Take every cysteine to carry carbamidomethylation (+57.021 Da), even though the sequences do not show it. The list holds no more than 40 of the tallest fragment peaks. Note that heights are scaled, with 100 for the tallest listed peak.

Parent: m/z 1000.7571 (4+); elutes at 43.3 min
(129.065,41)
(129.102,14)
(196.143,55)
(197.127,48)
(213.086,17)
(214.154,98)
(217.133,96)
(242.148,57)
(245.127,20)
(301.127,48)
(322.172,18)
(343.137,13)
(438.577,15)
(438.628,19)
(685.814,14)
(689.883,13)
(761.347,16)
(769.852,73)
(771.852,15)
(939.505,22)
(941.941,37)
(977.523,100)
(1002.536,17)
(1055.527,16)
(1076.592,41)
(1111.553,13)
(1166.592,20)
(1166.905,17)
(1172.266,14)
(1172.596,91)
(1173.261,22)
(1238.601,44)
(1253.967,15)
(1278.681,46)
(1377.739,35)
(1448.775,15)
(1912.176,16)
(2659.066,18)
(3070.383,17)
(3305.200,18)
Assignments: 977.523 -> y9, 1076.592 -> y10 +V, 1278.681 -> y12 +TT, 1377.739 -> y13 +V, 1448.775 -> y14 +A, 939.505 -> y18++, 1172.266 -> y34+++, 242.148 -> b2 +QI, 129.102 -> y1-H2O, 322.172 -> b3-NH3, 214.154 -> a2
Assignment: QIPFPSGTPLHANSM[+15.9949]VSENVIQSTAVTTVSSGTKEQIK
How sure: 0.60
Observed mass: 3998.999 Da

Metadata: The sample was taken from Homo sapiens. Proteins were digested with trypsin. Acquired with HCD fragmentation.